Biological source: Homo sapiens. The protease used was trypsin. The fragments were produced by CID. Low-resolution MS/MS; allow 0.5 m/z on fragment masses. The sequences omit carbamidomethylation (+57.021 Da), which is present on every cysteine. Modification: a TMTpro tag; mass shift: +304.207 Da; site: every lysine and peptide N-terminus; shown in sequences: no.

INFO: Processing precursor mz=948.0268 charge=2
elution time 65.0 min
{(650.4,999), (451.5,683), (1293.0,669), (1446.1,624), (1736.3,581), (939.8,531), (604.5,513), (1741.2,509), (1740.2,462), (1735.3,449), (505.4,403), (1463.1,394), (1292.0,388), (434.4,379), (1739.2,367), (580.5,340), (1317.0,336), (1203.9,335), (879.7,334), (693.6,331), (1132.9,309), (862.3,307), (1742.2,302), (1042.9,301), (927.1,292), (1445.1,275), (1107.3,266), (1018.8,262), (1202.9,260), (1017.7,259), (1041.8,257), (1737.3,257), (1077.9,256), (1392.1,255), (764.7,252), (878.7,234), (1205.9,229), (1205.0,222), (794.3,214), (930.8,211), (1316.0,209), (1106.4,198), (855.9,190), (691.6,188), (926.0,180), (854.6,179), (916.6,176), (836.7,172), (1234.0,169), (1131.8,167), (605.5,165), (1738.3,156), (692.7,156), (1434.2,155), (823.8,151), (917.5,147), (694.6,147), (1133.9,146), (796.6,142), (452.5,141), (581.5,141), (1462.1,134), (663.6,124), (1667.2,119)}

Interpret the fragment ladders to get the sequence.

The precursor appears at m/z 948.0268 with charge 2+; its neutral mass is 1894.039 Da.

Start at 19.018 (water plus a proton) and follow the y series from the C-terminus:
y1 451.5: +432.5 = K(+304.21)
y2 580.5: +129.0 = E
y3 693.6: +113.1 = L/I
y4 764.7: +71.1 = A
y5 878.7: +114.0 = N
y6 1041.8: +163.1 = Y
y8 1292.0: +250.2 = a gap that could be H + L/I, or S + Y
Difference between MH+ and the last y ion: 603.0 = a gap that could be L/I + W, after taking off the terminal +304.21

Start at 1.007 (a proton) and follow the b series from the N-terminus:
b1 434.4: +433.4 = E with the terminal +304.21
b2 505.4: +71.0 = A
b3 604.5: +99.1 = V
b4 691.6: +87.1 = S
b5 854.6: +163.0 = Y
b6 1017.7: +163.1 = Y
b7 1131.8: +114.1 = N

So the match is EAVSYYNALEK, and its mass works out to 1894.033 Da. The ladders do not distinguish L from I.

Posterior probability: 99%
Fragment ions: 451.5 y1, 580.5 y2, 693.6 y3, 764.7 y4, 878.7 y5, 1041.8 y6, 1292.0 y8, 434.4 b1, 505.4 b2, 604.5 b3, 691.6 b4, 854.6 b5, 1017.7 b6, 1131.8 b7, 836.7 b5-H2O, 452.5 y1 isotope, 581.5 y2 isotope, 605.5 b3 isotope, 694.6 y3 isotope